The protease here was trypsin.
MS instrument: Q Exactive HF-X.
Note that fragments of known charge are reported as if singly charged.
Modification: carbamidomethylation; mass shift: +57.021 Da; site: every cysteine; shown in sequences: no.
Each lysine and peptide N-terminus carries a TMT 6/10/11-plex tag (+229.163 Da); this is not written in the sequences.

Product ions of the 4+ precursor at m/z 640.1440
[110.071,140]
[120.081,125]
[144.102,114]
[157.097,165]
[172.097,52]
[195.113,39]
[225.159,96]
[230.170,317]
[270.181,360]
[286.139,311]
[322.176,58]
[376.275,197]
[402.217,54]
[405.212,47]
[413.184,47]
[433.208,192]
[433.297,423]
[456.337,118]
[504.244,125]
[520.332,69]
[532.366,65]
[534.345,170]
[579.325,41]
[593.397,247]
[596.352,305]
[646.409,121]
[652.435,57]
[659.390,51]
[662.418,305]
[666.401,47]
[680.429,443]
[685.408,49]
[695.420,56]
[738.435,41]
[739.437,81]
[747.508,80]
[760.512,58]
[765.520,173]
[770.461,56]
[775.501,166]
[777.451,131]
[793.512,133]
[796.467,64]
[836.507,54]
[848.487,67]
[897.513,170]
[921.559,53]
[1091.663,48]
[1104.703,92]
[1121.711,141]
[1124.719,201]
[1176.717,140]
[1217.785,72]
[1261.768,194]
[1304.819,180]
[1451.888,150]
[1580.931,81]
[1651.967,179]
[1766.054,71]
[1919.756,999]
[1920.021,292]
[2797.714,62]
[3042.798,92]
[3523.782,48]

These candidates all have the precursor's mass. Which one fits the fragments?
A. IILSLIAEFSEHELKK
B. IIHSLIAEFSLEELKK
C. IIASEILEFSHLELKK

Option B. How many b and y ions match? 4 for A, 11 for B and 3 for C.

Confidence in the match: very strong
Marked peaks: 110.071 [immonium H]; 120.081 [immonium F]; 230.170 [intact tag]; 376.275 [y1]; 456.337 [b2]; 593.397 [b3]; 652.435 [a4]; 662.418 [b4-H2O]; 680.429 [b4]; 765.520 [a5]; 775.501 [b5-H2O]; 793.512 [b5]; 1104.703 [y5]; 1217.785 [y6]; 1304.819 [y7]; 1451.888 [y8]; 1580.931 [y9]; 1651.967 [y10]